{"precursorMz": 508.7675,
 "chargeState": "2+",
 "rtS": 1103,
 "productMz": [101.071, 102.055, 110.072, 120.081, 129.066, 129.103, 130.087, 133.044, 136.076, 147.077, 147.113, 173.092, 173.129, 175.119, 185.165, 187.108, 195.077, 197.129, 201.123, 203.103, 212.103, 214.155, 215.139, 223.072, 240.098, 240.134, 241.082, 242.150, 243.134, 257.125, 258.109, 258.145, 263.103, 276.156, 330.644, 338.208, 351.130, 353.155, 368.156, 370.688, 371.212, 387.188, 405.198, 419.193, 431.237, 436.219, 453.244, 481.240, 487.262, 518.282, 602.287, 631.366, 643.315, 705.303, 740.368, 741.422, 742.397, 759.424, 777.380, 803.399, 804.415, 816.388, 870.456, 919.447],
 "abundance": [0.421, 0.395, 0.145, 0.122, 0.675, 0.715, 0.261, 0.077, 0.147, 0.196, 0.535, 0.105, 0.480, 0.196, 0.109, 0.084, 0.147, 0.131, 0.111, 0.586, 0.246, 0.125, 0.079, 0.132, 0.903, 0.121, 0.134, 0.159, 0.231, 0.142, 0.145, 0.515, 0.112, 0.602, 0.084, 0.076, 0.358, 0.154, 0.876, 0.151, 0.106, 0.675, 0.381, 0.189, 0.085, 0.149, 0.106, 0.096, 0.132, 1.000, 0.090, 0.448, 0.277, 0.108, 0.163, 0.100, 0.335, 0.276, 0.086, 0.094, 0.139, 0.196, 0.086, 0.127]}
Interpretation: EQQILEEK [high]
Mods: none; Elemental formula: C43H73N11O17; Mass error: +1.8 ppm; Bond coverage: 6 of 7; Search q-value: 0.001; Residues whose order the peaks leave open: E1-Q2
Ion assignments: 101.071 -> imm. Q, 102.055 -> a1, 129.103 -> y1-H2O, 130.087 -> y1-NH3, 147.113 -> y1, 214.155 -> internal-QI-CO, 215.139 -> internal-LE-CO, 240.098 -> b2-H2O, 241.082 -> b2-NH3, 242.150 -> internal-QI, 243.134 -> internal-LE, 257.125 -> internal-QQ, 258.109 -> b2, 258.145 -> y2-H2O, 276.156 -> y2, 368.156 -> b3-H2O, 371.212 -> y6-H2O++, 387.188 -> y3-H2O, 405.198 -> y3, 481.240 -> b4-H2O, 518.282 -> y4, 631.366 -> y5, 742.397 -> y6-NH3, 759.424 -> y6, 870.456 -> y7-NH3

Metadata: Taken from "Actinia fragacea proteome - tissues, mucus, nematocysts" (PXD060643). Organism(s): Actinia fragacea. Conditions of this sample: extract: SDT buffer protein extract, trypsin digest. The digestion used trypsin. Instrument = Q Exactive HF; fragmentation = HCD.